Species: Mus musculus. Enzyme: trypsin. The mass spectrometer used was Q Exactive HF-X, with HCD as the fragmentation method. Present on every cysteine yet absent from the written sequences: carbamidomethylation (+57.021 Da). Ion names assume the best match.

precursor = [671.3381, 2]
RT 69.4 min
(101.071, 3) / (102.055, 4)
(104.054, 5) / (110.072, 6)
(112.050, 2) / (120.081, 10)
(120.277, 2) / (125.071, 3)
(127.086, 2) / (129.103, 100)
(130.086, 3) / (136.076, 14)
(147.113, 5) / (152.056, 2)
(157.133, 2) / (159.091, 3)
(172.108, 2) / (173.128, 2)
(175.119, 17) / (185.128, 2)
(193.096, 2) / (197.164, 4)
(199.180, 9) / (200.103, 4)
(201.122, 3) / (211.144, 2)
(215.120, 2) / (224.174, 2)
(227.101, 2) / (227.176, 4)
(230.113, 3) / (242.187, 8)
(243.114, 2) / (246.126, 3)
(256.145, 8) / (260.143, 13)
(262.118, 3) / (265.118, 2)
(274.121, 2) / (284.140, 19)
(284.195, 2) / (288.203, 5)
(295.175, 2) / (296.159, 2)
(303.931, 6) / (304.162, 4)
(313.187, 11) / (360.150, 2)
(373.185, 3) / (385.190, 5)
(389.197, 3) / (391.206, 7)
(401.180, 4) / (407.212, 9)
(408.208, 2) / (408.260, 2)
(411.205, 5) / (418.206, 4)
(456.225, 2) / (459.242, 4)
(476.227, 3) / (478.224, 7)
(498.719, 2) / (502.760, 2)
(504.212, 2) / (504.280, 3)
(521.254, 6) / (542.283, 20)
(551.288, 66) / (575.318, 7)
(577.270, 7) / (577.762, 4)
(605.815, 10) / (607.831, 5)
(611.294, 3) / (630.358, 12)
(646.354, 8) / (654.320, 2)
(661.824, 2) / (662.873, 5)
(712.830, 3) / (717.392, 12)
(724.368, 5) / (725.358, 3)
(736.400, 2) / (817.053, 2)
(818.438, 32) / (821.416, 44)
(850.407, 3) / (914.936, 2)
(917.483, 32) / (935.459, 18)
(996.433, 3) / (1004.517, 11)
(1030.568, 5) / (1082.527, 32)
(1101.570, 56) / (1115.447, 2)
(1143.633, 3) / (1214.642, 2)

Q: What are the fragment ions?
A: 104.05 immonium M, 120.08 immonium F, 175.12 y1+, 243.11 b2-NH3+, 260.14 b2+, 360.15 y3-NH3+, 389.20 b3-H2O+, 407.21 b3+, 478.22 y4+, 521.25 b4+, 605.82 y10++, 724.37 y6+, 821.42 y7+, 935.46 y8+, 1082.53 y9+

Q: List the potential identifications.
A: MKFNPFVTSDR (99%)

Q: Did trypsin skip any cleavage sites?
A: It contains 1, located after K2.

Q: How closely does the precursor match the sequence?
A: With a calculated m/z of 671.3346, the error comes to +5.2 ppm.

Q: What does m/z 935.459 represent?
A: m/z 935.459: y8+, the last 8 residues (NPFVTSDR), charge 1+.

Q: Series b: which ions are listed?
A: b2, b3 and b4.